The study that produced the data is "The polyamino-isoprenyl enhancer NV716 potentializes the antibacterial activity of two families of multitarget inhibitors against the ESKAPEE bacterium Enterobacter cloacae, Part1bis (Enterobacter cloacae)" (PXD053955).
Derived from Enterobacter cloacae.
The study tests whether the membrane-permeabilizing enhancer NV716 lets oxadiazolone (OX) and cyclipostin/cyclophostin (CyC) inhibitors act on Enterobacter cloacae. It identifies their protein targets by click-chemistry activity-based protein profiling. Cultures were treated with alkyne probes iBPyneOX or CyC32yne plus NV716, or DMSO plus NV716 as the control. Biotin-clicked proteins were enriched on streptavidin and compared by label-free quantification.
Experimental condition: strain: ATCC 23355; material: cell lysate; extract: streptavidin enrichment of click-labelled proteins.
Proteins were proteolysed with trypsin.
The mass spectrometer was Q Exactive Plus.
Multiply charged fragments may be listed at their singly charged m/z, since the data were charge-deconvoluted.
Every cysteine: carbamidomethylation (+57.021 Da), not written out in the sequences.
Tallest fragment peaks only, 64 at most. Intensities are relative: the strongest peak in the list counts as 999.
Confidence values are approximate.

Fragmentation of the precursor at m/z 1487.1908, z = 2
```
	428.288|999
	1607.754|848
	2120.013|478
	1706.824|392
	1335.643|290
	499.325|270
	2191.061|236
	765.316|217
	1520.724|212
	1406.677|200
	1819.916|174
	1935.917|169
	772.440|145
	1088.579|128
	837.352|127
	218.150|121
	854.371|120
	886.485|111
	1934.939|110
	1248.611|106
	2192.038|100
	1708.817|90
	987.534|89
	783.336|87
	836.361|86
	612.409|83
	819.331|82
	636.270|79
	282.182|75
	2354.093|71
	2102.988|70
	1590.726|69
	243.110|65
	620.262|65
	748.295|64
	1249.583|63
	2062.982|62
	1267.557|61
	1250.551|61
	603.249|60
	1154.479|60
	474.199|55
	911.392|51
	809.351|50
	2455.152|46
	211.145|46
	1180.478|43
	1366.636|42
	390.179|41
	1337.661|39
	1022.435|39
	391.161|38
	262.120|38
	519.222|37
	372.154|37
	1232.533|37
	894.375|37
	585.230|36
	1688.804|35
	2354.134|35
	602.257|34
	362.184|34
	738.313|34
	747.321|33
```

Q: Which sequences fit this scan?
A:
  GANFETYAGQDIVSNASCTTNCLAPLAK: near certain, 99%

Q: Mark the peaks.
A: 211.145 is internal PL | 218.150 is y2 | 243.110 is b3 | 262.120 is internal NF | 282.182 is internal LAP | 362.184 is a4 | 372.154 is internal AGQD | 390.179 is b4 | 391.161 is internal NFE | 428.288 is y4 | 499.325 is y5 | 519.222 is b5 | 602.257 is b6-18 | 603.249 is b6-17 | 612.409 is y6 | 765.316 is b7-18 | 772.440 is y7 | 783.336 is b7 | 836.361 is b8-18 | 837.352 is b8-17 | 854.371 is b8 | 886.485 is y8 | 911.392 is b9 | 987.534 is y9 | 1088.579 is y10 | 1154.479 is b11 | 1248.611 is y11 | 1267.557 is b12 | 1335.643 is y12 | 1366.636 is b13 | 1406.677 is y13 | 1520.724 is y14 | 1590.726 is y15-17 | 1607.754 is y15 | 1688.804 is y16-18 | 1706.824 is y16 | 1819.916 is y17 | 1934.939 is y18 | 2062.982 is y19 | 2102.988 is y20-17 | 2120.013 is y20 | 2191.061 is y21 | 2455.152 is y23